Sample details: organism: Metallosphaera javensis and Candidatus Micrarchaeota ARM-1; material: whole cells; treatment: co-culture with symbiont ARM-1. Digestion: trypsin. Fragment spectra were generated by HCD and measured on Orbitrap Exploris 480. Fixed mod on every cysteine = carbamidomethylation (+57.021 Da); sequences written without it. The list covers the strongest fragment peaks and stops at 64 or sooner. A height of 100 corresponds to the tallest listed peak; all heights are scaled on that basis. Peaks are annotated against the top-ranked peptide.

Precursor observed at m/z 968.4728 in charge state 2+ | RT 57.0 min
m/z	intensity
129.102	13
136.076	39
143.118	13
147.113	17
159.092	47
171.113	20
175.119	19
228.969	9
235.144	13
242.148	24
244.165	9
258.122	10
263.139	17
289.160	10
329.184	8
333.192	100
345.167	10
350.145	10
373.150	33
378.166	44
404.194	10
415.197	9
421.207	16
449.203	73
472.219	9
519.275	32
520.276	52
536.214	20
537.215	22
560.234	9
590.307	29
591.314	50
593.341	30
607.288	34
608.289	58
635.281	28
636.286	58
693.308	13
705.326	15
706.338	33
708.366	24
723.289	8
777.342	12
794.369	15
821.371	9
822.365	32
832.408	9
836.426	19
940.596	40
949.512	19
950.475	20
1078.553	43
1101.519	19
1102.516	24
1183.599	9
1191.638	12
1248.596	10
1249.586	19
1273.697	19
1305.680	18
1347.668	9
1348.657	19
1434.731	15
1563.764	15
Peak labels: {"y1": 175.119, "y5": 593.341, "y6": 708.366, "y7": 836.426, "y8": 949.512, "y9": 1078.553, "y10": 1191.638, "y11": 1305.680, "y12": 1434.731, "y13": 1563.764, "b2": 171.113, "b3": 242.148, "a2": 143.118, "immonium Y": 136.076}
Plausible peptides:
  AVAMEENIELQDGVYVR [99%]
Formula: C83H134N22O29S | Precursor error: -5.0 ppm | Matched intensity: 21% | Bonds covered: 12 of 16